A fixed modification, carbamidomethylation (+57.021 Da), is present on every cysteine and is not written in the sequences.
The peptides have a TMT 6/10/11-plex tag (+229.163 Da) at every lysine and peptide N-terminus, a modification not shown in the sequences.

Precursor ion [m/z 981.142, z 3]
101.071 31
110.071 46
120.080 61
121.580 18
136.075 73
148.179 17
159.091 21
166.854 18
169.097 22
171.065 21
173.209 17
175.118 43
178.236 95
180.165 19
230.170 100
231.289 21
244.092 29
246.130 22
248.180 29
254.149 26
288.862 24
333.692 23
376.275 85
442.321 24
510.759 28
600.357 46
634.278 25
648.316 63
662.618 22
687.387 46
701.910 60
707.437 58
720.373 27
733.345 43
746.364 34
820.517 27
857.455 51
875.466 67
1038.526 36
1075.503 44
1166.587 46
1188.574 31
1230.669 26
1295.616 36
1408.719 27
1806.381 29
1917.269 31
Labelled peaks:
230.170 cleaved tag
136.075 Imm-Y
875.466 b6
857.455 b6-18
1166.587 b8
600.357 b3
687.387 b4
1075.503 y9
175.118 y1
733.345 y6
1038.526 b7
1295.616 b9
1188.574 y10
101.071 Imm-Q
1408.719 b10
634.278 y5
Best hit: QELSTSYQELSEELDQVVENSER, probability 99%
PTMs: only the fixed ones
Cleavages seen: 12 of 22
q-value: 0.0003
Source protein: Proton-activated chloride channel (PACC1, A0ABI7W6W3)
Position in protein: 4-26
Measured neutral mass: 2940.404 Da

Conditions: Species sampled: Felis catus. Enzymatic digestion was performed using trypsin. Which instrument? Orbitrap Fusion Lumos.